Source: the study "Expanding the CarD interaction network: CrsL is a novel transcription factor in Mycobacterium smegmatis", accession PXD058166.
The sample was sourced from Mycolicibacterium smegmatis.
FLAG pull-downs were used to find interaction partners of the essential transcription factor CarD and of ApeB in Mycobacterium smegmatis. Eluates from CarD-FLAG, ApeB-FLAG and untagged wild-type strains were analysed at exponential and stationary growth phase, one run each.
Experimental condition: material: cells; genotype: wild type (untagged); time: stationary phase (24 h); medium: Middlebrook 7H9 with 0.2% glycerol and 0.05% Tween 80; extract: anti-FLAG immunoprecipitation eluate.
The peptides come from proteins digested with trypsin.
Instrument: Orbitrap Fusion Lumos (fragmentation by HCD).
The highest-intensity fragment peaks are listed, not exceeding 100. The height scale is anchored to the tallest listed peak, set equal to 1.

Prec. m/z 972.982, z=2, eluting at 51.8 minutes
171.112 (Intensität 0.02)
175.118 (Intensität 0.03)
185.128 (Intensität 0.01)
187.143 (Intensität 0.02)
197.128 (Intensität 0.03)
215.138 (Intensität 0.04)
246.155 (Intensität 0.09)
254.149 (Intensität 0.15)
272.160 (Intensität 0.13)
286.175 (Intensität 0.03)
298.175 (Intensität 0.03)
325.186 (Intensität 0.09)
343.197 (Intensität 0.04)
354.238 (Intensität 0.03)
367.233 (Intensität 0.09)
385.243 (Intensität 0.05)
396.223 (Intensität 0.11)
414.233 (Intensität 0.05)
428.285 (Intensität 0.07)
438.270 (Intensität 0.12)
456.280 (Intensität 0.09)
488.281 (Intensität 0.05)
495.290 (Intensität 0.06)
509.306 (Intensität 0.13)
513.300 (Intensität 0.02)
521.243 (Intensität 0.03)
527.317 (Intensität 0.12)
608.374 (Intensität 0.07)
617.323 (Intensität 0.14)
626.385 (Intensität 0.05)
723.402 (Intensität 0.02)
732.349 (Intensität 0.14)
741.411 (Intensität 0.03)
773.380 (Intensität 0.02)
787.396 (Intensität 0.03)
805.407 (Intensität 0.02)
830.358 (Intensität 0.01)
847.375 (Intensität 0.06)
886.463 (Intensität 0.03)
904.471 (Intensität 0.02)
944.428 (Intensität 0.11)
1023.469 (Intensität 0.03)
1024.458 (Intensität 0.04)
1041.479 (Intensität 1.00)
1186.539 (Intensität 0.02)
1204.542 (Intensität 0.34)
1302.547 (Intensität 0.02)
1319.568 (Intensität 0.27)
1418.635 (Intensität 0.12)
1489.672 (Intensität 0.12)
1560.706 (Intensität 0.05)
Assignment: GLTLAAVDYPPDDELEAR (0.99)
Elemental formula: C85H133N21O31; Theoretical neutral mass: 1943.9476 Da; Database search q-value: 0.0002; Species: Mycolicibacterium smegmatis; Neutral mass: 1943.949 Da
Peak assignments:
1041.479	y9+
1204.542	y10+
1319.568	y11+
254.149	b3-H2O+
732.349	y6+
617.323	y5+
272.160	b3+
509.306	b6-H2O+
1489.672	y13+
1418.635	y12+
527.317	b6+
438.270	b5-H2O+
944.428	y8+
456.280	b5+
246.155	y2+
367.233	b4-H2O+
608.374	b7-H2O+
428.285	a5+
847.375	y7+
488.281	y4+
626.385	b7+
385.243	b4+
1560.706	y14+
1024.458	y9-NH3+
215.138	int LT
175.118	y1+
197.128	int LT-H2O
886.463	b9-H2O+
521.243	y9++
286.175	int TLA
1023.469	y9-H2O+
741.411	b8+
171.112	b2+
187.143	int LT-CO
904.471	b9+
1186.539	y10-H2O+
723.402	b8-H2O+
1302.547	y11-NH3+
185.128	int LA